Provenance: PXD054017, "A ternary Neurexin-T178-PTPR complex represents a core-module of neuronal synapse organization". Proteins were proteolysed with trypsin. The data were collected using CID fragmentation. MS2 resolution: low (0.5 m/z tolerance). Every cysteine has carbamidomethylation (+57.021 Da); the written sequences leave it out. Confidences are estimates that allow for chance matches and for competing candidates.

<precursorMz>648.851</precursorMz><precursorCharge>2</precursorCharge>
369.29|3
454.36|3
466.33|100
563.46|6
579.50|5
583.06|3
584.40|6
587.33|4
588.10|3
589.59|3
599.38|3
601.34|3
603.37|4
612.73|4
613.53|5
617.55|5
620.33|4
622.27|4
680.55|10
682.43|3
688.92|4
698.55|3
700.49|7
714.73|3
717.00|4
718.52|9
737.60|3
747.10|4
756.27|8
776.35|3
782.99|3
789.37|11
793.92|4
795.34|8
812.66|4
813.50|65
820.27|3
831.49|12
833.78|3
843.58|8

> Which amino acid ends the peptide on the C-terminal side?
R = arginine.

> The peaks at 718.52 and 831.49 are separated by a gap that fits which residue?
The gap equals 112.97 and corresponds to leucine or isoleucine (L/I), which has a residue mass of 113.08.

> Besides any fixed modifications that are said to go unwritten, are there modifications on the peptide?
Yes (formylation on the N-terminus).

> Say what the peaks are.
m/z 369.29: y3
m/z 466.33: y4
m/z 579.50: y5
m/z 680.55: y6
m/z 843.58: y7
m/z 454.36: b4
m/z 617.55: b5
m/z 718.52: b6
m/z 831.49: b7
m/z 599.38: b5-18
m/z 700.49: b6-18
m/z 813.50: b7-18

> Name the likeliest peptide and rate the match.
[+27.9949]-TPQVYTIPPPR (confidence 85%); or T[+27.9949]PQVYTIPPPR (confidence 5%)

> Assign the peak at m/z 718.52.
The signal at m/z 718.52 is annotated b6: the first 6 residues (TPQVYT), charge 1+.